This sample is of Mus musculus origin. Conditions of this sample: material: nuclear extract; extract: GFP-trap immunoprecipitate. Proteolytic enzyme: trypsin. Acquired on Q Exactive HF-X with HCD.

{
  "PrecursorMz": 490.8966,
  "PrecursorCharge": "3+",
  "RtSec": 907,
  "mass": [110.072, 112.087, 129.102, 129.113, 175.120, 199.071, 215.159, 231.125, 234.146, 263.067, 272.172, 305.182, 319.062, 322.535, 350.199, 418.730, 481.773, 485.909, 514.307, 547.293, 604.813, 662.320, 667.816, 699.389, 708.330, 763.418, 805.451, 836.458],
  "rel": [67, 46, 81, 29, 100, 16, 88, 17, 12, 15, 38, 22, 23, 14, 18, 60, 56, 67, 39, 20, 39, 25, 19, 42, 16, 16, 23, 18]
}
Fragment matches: {"imm H": 110.072, "imm R-NH3": 112.087, "imm R": 129.113, "y1": 175.120, "b2-CH4SO": 199.071, "b2": 263.067, "y2": 272.172, "y6++": 350.199, "y7++": 418.730, "y4": 514.307, "y9++": 547.293, "y10++": 604.813, "y11++": 662.320, "y6": 699.389, "y7": 836.458}
Assignment: M[Oxidation]DDEKHGQNKPR (99%)
Monoisotopic mass: 1469.6681 Da; Share of listed intensity explained: 56%; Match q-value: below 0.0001; Source protein: BCLAF1 and THRAP3 family member 3 (Bclaf3, A2AG58); Position in protein: 51-62; Measured neutral mass: 1469.668 Da